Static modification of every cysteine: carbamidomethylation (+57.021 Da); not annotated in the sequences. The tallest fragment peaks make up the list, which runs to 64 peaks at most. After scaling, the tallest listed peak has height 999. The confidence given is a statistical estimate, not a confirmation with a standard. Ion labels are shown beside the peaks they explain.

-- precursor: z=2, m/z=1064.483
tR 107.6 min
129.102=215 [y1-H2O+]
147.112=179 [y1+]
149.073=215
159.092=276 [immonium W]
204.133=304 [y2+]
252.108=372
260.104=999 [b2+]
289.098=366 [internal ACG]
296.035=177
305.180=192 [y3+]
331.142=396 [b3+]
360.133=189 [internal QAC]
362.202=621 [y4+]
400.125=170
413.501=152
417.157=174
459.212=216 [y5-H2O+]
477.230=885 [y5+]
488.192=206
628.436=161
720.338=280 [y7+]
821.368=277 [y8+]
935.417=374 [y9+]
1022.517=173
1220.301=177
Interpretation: MQACGAQAYLVNTGWN[+0.9840]GTGK
How sure: 0.99
Monoisotopic mass: 2126.9514 Da; Share of listed intensity explained: 74%; Bonds covered: 10 of 19; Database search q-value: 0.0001; Neutral mass: 2126.951 Da

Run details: The study's record names Candida albicans and Proteus mirabilis HI4320. Conditions of this sample: strain: HI4320; medium: KBM cell culture medium; treatment: none (unconditioned medium); time: 5 h. enzyme=trypsin. Recorded on Q Exactive HF.